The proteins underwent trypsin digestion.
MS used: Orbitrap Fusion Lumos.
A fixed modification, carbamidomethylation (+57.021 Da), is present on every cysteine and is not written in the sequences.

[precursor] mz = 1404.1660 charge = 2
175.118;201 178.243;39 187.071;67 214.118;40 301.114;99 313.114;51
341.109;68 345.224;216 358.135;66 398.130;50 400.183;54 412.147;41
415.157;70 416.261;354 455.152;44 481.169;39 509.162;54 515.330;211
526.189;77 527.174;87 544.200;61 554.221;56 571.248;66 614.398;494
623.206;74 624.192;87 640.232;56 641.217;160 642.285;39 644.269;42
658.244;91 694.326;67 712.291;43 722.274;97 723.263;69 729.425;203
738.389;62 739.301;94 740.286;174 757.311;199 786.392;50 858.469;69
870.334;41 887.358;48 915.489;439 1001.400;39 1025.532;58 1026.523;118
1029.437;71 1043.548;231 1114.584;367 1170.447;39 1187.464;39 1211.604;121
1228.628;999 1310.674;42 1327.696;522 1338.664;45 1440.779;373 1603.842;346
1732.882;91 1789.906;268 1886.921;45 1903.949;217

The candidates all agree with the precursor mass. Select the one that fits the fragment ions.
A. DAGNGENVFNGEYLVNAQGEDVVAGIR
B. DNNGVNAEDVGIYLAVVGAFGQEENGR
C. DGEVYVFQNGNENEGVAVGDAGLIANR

A, i.e. DAGNGENVFNGEYLVNAQGEDVVAGIR. Matched b and y ion counts: 23 for A, 1 for B and 1 for C.

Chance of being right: 0.99
Explained peaks:
ion	m/z
y12	1228.628
y13	1327.696
y6	614.398
y9	915.489
y14	1440.779
y11	1114.584
y4	416.261
y15	1603.842
y17	1789.906
y10	1043.548
y18	1903.949
y3	345.224
y5	515.330
y7	729.425
y1	175.118
b8	757.311
b8-NH3	740.286
b7-NH3	641.217
y12-NH3	1211.604
y10-NH3	1026.523
int(NGE)	301.114
b8-H2O	739.301
y16	1732.882
b7	658.244
b6-NH3	527.174
b6-H2O	526.189
b5	415.157
y8	858.469
b4-NH3	341.109
b2	187.071
b4	358.135
b6	544.200
y10-H2O	1025.532
b7-H2O	640.232
int(GENV)	400.183
b5-NH3	398.130
b9-NH3	887.358
y18-NH3	1886.921
y13-NH3	1310.674
int(NV)	214.118
b10-NH3	1001.400
b12-NH3	1187.464